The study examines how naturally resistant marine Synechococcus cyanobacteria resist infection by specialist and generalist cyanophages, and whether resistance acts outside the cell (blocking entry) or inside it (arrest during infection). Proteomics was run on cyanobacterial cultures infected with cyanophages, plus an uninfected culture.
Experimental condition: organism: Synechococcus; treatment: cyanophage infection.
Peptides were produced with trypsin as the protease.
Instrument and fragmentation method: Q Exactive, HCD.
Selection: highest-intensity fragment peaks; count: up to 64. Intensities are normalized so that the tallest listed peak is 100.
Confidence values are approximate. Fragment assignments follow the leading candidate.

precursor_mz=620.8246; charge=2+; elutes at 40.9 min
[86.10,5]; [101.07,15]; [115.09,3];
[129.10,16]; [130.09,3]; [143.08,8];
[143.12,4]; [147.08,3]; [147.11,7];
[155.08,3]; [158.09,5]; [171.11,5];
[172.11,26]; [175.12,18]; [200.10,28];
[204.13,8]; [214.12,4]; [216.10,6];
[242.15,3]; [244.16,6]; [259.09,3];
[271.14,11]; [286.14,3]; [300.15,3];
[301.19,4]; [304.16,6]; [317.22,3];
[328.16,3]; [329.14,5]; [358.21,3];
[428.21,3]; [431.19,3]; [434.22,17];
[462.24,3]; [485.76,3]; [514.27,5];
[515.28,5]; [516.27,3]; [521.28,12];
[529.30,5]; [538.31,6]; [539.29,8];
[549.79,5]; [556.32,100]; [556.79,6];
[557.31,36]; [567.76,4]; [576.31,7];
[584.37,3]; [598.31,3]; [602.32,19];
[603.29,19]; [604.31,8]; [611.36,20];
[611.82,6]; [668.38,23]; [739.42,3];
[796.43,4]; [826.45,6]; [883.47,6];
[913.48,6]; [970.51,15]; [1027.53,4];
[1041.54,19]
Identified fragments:
147.11,y1
244.16,y2
611.36,y5
739.42,y6
826.45,y7
913.48,y8
970.51,y9
485.76,y9++
1041.54,y10
521.28,y10++
556.79,y11++
200.10,b2
271.14,b3
328.16,b4
129.10,y1-H2O
130.09,y1-NH3
101.07,a1
172.11,a2
611.82,parent-H2O++
216.10,internal AGS
Top candidate: (cam)-AAAGSSQPNRPK, probability 75%